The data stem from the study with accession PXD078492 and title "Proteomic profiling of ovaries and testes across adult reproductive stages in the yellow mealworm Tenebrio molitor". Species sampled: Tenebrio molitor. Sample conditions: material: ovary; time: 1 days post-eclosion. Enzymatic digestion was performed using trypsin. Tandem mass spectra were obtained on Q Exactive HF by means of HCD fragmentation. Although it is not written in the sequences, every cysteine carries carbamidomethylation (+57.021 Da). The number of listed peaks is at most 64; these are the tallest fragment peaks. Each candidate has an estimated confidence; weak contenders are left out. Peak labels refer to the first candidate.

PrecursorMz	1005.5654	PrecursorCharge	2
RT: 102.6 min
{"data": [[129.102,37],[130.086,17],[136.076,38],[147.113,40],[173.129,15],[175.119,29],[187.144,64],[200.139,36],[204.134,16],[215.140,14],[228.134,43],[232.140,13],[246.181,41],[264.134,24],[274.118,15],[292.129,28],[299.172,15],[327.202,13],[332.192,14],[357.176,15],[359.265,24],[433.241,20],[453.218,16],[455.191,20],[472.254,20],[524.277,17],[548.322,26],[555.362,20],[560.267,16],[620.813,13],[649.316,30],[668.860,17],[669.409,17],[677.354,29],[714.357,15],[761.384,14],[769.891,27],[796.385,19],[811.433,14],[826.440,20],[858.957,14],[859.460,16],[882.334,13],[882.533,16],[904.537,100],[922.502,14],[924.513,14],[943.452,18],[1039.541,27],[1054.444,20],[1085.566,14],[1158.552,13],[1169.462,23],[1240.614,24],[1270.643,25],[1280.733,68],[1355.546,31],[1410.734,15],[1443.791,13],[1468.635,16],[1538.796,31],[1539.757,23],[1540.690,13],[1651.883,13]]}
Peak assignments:
mz,ion
147.113,y1
246.181,y2
359.265,y3
904.537,y16++
472.254,b4
811.433,b7
924.513,b8
1039.541,b9
1240.614,b11
620.813,b11++
677.354,b12++
1410.734,b13
1538.796,b14
769.891,b14++
1651.883,b15
826.440,b15++
129.102,y1-H2O
130.086,y1-NH3
761.384,b14-NH3++
299.172,LGQ internal
Proposed peptide: SDIRPIEIDSNLGQIIVK
P(correct): 0.99
Modifications: none; Molecular formula: C88H152N24O29; Calculated monoisotopic mass: 2009.1157 Da; Organism: Tenebrio molitor; Neutral mass: 2009.116 Da; Stretches of unproven order: S1-D2, I3-R4, P5-E7, S10-N11